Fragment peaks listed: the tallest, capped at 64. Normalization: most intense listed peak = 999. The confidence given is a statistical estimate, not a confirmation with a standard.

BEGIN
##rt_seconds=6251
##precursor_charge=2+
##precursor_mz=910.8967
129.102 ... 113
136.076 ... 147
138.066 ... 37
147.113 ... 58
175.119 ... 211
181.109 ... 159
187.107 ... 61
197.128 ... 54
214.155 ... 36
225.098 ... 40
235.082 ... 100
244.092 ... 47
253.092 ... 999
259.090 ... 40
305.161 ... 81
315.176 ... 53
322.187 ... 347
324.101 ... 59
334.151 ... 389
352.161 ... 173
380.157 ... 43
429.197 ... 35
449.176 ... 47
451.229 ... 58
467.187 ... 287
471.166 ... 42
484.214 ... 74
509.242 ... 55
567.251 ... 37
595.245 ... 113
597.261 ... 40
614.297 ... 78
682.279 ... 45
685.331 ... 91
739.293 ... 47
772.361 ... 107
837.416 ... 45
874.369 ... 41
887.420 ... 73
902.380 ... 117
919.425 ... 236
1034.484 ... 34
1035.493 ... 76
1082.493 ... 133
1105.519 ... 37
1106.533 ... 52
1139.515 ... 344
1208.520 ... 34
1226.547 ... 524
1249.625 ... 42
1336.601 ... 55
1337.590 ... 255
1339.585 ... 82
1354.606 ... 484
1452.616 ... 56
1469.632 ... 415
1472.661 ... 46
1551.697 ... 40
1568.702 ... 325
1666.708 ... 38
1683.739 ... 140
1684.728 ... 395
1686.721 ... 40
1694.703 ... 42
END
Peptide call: HDVDQSGYFSAYEFR, high
Modified residues: none | Elemental formula: C82H109N21O27 | Intensity explained: 72% | Cleavages seen: 14 of 14 | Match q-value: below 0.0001 | Stretches of unproven order: none
Peak annotations:
136.076 → immonium Y
175.119 → y1
225.098 → a2
235.082 → b2-H2O
244.092 → int(DQ)
253.092 → b2
305.161 → y2-NH3
322.187 → y2
334.151 → b3-H2O
352.161 → b3
449.176 → b4-H2O
451.229 → y3
467.187 → b4
567.251 → a5
595.245 → b5
597.261 → y4-NH3
614.297 → y4
682.279 → b6
685.331 → y5
739.293 → b7
772.361 → y6
919.425 → y7
1082.493 → y8
1139.515 → y9
1226.547 → y10
1336.601 → y11-H2O
1354.606 → y11
1452.616 → y12-NH3
1469.632 → y12
1568.702 → y13
1666.708 → y14-NH3
1683.739 → y14

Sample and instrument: The sample is from Schistosoma mansoni. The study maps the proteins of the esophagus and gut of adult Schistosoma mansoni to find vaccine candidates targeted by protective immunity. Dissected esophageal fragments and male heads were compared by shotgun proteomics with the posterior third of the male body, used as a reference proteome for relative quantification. Sample details: material: male posterior third (back end); time: adult, 45 days after mouse infection; sex: male. Digestion enzyme: trypsin.